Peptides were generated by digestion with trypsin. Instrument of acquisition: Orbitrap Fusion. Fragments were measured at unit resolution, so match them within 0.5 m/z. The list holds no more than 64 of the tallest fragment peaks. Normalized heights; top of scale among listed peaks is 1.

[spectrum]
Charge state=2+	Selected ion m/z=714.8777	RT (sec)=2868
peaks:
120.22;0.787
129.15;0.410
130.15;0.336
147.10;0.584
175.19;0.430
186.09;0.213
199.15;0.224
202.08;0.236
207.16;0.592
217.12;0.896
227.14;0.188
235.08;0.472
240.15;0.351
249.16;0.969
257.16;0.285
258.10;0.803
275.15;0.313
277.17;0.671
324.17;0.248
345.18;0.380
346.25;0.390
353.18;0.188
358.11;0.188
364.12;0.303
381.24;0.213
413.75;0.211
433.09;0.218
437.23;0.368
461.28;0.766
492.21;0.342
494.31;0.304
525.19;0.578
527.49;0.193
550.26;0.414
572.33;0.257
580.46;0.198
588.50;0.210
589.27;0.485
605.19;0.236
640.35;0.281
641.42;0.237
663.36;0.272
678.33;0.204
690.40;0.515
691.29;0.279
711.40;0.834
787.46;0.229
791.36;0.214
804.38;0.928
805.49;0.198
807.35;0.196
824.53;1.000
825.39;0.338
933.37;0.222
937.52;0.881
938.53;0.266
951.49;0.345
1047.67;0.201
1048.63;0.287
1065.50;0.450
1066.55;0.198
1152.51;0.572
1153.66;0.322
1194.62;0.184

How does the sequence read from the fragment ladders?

Precursor record: m/z 714.8777 | charge 2+ | neutral mass 1427.741 Da.

y series | from C-terminus | start H2O + H+ (19.018):
y1 147.10: +128.08 = K/Q
y2 275.15: +128.05 = K/Q
y4 525.19: +250.04 = a gap (could be H + L/I, or S + Y, in either order)
y5 640.35: +115.16 = D
y6 711.40: +71.05 = A
y7 824.53: +113.13 = L/I
y8 937.52: +112.99 = L/I
y9 1065.50: +127.98 = K/Q
y10 1194.62: +129.12 = E
The whole peptide (MH+) lies 234.13 above the last y ion, matching a gap (could be A + Y, or F + S, or H + P, or M(+15.99) + S, in either order)

In the b series, reading runs from the N-terminus and begins at a proton (1.007):
b2 235.08: +234.07 = a gap (could be A + Y, or F + S, or H + P, or M(+15.99) + S, in either order)
b3 364.12: +129.04 = E
b4 492.21: +128.09 = K/Q
b5 605.19: +112.98 = L/I

Together the steps give [234.07 Da]E(K/Q)LLAD[250.04 Da](K/Q)(K/Q), with each open stretch written as its mass. Mass does not tell L from I, so L stands for either.

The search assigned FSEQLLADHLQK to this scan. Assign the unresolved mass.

234.07: FS, 234.100 by calculation
250.04: HL, 250.143 by calculation
Calculated mass 1427.741 Da; observed 1427.741 Da.

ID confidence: 0.99
Peak annotations:
824.53 → y7
217.12 → b2-H2O
937.52 → y8
711.40 → y6
207.16 → a2
147.10 → y1
525.19 → y4
235.08 → b2
1065.50 → y9
492.21 → b4
825.39 → y7 iso1
275.15 → y2
364.12 → b3
1048.63 → y9-NH3
257.16 → y2-H2O
640.35 → y5
938.53 → y8 iso1
605.19 → b5
1047.67 → y9-H2O
1066.55 → y9 iso1
807.35 → y7-NH3
1194.62 → y10